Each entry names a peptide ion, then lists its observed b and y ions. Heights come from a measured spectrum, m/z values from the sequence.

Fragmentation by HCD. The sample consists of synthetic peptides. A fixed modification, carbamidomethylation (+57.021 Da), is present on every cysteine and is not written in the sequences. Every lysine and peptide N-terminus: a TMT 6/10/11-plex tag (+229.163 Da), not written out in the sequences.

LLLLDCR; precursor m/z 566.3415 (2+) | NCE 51
(175.119 3799) y1
(335.150 10000) y2
(343.254 8599) b1
(450.177 200) y3
(456.338 5601) b2
(563.261 100) y4
(569.422 1801) b3
(676.345 200) y5
(682.506 100) b4
(789.429 100) y6
(797.533 100) b5

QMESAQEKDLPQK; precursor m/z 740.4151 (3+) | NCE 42
(301.197 200) y3^2+
(358.229 5200) b1
(376.276 4399) y1
(489.269 2100) b2
(504.334 1300) y2
(593.882 600) y6^2+
(601.387 10000) y3
(618.312 3201) b3
(658.403 400) y7^2+
(695.874 400) b8^2+
(705.344 2100) b4
(714.471 4099) y4
(722.432 300) y8^2+
(753.387 6099) b9^2+
(757.951 200) y9^2+
(776.381 1600) b5
(809.929 600) b10^2+
(829.498 1100) y5
(858.456 300) b11^2+
(865.988 200) y11^2+
(904.440 1600) b6
(922.485 200) b12^2+
(931.508 800) y12^2+
(1033.482 1500) b7
(1186.756 200) y6
(1505.767 700) b9

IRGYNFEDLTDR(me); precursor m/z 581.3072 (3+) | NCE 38
(189.135 10000) y1
(250.181 800) b2^2+
(278.692 400) b3^2+
(304.162 600) y2
(343.254 700) b1
(360.224 100) b4^2+
(405.209 1899) y3
(417.245 1300) b5^2+
(490.779 700) b6^2+
(518.293 4600) y4
(555.301 1300) b7^2+
(556.377 100) b3
(612.814 8301) b8^2+
(633.320 3501) y5
(669.356 400) b9^2+
(700.334 100) y11^2+
(719.440 200) b4
(719.880 300) b10^2+
(762.363 2200) y6
(777.393 1400) b11^2+
(833.483 400) b5
(909.431 800) y7
(1023.474 300) y8
(1186.537 200) y9
(1224.621 400) b8
(1243.559 200) y10
(1399.660 200) y11

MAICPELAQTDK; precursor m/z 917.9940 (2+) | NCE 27
(361.211 3750) b1
(376.276 10000) y1
(432.248 5000) b2
(491.303 1250) y2
(545.332 6250) b3
(592.350 1250) y3
(705.363 5000) b4
(791.446 1250) y5
(1130.625 2500) y8

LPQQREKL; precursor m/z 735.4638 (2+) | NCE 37
(343.254 10000) b1
(440.307 196) b2
(489.360 1177) y2
(564.340 4509) y7^2+
(568.366 392) b3
(618.402 980) y3
(669.917 1177) b7^2+
(696.424 392) b4
(774.503 392) y4
(852.525 392) b5
(902.562 196) y5
(981.568 392) b6
(1030.621 196) y6
(1127.673 7451) y7

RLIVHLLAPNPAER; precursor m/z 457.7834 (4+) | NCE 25
(175.119 400) y1
(236.629 1600) y4^2+
(283.527 200) b5^3+
(304.162 300) y2
(321.222 500) b6^3+
(342.177 3501) y6^2+
(358.916 1100) b7^3+
(375.199 500) y3
(377.696 400) y7^2+
(382.596 2200) b8^3+
(414.946 200) b9^3+
(424.787 4099) b5^2+
(452.961 400) b10^3+
(472.251 5601) y4
(481.329 5601) b6^2+
(537.871 4600) b7^2+
(573.390 10000) b8^2+
(586.294 1000) y5
(678.938 1300) b10^2+
(683.347 2500) y6
(754.384 600) y7
(848.567 200) b5
(867.468 100) y8

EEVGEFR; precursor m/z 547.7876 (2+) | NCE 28
(175.119 1500) y1
(322.187 10000) y2
(359.213 700) b1
(488.255 1400) b2
(508.251 300) y4
(587.324 900) b3
(607.320 900) y5
(644.345 800) b4
(736.362 700) y6
(773.388 9199) b5
(920.456 900) b6

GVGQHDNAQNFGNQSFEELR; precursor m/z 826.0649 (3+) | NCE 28
(175.119 1700) y1
(288.203 2400) y2
(354.703 1700) b5^2+
(386.260 700) b2
(412.217 5698) b6^2+
(417.246 1200) y3
(443.282 400) b3
(469.238 8301) b7^2+
(504.757 10000) b8^2+
(546.288 1700) y4
(568.786 10000) b9^2+
(571.340 3000) b4
(625.807 8901) b10^2+
(693.357 1500) y5
(699.342 6699) b11^2+
(708.399 2200) b5
(727.852 1801) b12^2+
(780.389 4199) y6
(784.874 1801) b13^2+
(823.426 1700) b6
(848.903 1400) b14^2+
(892.419 700) b15^2+
(908.447 1899) y7
(937.469 1400) b7
(1008.506 1100) b8
(1022.490 2100) y8
(1030.475 600) b17^2+
(1079.512 9502) y9
(1094.996 1000) b18^2+
(1095.502 900) y19^2+
(1136.565 800) b9
(1226.580 4600) y10
(1340.623 5298) y11
(1468.682 1700) y12
(1539.719 800) y13

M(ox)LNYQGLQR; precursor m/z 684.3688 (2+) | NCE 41
(175.119 10000) y1
(303.178 1600) y2
(377.206 1500) b1
(473.283 2100) y4
(490.290 600) b2
(601.342 1100) y5
(604.333 1500) b3
(764.405 1700) y6
(767.396 600) b4
(878.448 3101) y7
(952.476 900) b6
(991.532 4199) y8

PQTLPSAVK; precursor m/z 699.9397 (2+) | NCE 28
(376.276 3201) y1
(455.282 1600) b2
(475.344 800) y2
(546.381 400) y3
(556.329 2600) b3
(633.413 400) y4
(669.413 7100) b4
(730.466 10000) y5
(766.466 100) b5
(843.550 1200) y6
(853.498 200) b6
(924.535 500) b7
(944.598 700) y7
(1023.604 800) b8
(1072.656 200) y8

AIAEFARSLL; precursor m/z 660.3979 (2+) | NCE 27
(245.186 1200) y2
(301.207 7798) b1
(414.291 6499) b2
(485.328 2300) b3
(494.793 7500) b7^2+
(538.309 4099) b8^2+
(594.851 10000) b9^2+
(614.371 7798) b4
(706.425 5098) y6
(761.440 2000) b5
(832.477 2200) b6
(835.467 1000) y7
(906.504 3899) y8
(1019.588 3000) y9

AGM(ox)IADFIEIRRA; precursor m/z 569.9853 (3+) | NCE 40
(120.081 4399) imm(F)
(246.156 800) y2
(258.174 3000) y4^2+
(301.207 1000) b1
(322.696 300) y5^2+
(358.229 1600) b2
(379.238 400) y6^2+
(402.257 100) y3
(452.772 10000) y7^2+
(505.264 2100) b3
(510.285 800) y8^2+
(515.341 400) y4
(545.804 500) y9^2+
(602.346 1300) y10^2+
(618.348 800) b4
(644.384 700) y5
(689.385 200) b5
(757.468 300) y6
(804.412 1000) b6
(904.536 700) y7
(951.481 200) b7
(1019.563 200) y8
(1090.600 200) y9